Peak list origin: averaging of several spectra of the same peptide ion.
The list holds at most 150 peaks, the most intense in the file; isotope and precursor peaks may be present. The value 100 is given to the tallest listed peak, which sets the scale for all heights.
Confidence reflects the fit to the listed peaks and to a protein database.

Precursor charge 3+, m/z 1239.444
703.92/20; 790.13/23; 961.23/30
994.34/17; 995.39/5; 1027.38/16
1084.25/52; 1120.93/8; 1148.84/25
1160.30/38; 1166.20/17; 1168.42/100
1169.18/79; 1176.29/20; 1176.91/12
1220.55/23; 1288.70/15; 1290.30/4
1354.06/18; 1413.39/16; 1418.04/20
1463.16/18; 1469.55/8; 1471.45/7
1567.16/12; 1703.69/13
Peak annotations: y30(3+) (1168.42); b9 (994.34); y12-98(2+) (703.92); y14-98(2+) (790.13); y19-98(2+) (1084.25); y22-18(2+) (1288.70); y25-98(2+) (1413.39); b14-98 (1469.55); b9 M+1 (995.39)
Putative peptide: (+28.03)-DAPAES(+79.97)DAEEEAEDDDNEGDDSDNESK(+28.03)S(+79.97)EETK(+28.03) (less likely); (+28.03)-DAPAES(+79.97)DAEEEAEDDDNEGDDSDNES(+79.97)K(+28.03)SEETK(+28.03) (less likely); (+28.03)-DAPAES(+79.97)DAEEEAEDDDNEGDDS(+79.97)DNESK(+28.03)SEETK(+28.03) (less likely); (+28.03)-DAPAES(+79.97)DAEEEAEDDDNEGDDSDNESK(+28.03)SEET(+79.97)K(+28.03) (less likely)
Localization is not certain.

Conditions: This sample is of Arabidopsis thaliana origin. Precursors were fragmented using CID. Fragment m/z values are accurate only to about 0.5.